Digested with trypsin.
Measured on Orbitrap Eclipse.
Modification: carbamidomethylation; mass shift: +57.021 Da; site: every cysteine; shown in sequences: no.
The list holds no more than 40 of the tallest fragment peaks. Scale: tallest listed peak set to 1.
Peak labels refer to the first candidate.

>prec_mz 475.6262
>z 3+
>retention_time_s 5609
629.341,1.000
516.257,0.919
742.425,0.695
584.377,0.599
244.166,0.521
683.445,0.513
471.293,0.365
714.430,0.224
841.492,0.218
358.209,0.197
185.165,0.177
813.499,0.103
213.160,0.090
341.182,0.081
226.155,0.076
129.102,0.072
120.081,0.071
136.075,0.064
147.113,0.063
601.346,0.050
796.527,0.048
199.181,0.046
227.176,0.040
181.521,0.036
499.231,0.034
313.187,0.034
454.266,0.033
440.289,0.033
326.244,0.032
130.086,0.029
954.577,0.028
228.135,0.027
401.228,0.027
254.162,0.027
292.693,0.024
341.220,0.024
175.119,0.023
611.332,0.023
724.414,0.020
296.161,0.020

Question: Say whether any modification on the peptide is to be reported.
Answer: Modifications to report: none.

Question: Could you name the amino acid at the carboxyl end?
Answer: That is lysine (K).

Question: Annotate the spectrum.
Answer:
147.11 y1
244.17 y2
358.21 y3
471.29 y4
584.38 y5
292.69 y5^2+
683.45 y6
796.53 y7
254.16 b2
401.23 b3
516.26 b4
629.34 b5
742.43 b6
841.49 b7
954.58 b8
129.10 y1-H2O
130.09 y1-NH3
226.16 y2-H2O
341.18 y3-NH3
454.27 y4-NH3
499.23 b4-NH3
611.33 b5-H2O
724.41 b6-H2O
601.35 a5
714.43 a6
813.50 a7
185.17 int(LV-CO)
199.18 int(LL-CO)
213.16 int(LV)
227.18 int(LL)
228.14 int(LN)
326.24 int(LLV)
341.22 int(ILN)
440.29 int(VILN)
120.08 imm F

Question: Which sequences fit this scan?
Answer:
#1 RPFDLLVILNPK [firm, 99%]